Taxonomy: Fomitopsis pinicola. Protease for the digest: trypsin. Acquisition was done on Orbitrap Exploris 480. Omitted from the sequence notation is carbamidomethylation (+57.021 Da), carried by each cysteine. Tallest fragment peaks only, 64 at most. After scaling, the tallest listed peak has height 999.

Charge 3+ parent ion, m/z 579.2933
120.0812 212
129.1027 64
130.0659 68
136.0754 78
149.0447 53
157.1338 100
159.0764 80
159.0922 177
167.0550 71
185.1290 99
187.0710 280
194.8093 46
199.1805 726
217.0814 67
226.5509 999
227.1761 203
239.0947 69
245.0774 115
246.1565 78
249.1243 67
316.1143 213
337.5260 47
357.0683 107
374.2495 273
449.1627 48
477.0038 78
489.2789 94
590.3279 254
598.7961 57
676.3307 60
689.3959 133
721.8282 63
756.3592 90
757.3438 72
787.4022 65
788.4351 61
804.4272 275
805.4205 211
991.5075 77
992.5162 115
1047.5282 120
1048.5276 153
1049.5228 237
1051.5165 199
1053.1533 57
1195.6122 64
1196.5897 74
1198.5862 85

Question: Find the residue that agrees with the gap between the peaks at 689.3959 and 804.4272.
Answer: The spacing of 115.0313 matches aspartate (D), whose residue mass is 115.0269.

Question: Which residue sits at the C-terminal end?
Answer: The residue is lysine (K).

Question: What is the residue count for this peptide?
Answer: The peptide has 15 residues.

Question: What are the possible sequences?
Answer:
1. ILADEFGWDVTDARK 0.99

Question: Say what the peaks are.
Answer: 120.0812: imm F, 129.1027: y1-H2O, 159.0922: imm W, 199.1805: a2, 227.1761: b2, 316.1143: int(ADE), 374.2495: y3, 489.2789: y4, 590.3279: y5, 689.3959: y6, 787.4022: y7-NH3, 804.4272: y7, 1047.5282: y9, 1048.5276: y9 isotope

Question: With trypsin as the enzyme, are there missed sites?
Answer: 1 missed, following R14.

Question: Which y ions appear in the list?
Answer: y3, y4, y5, y6, y7 and y9.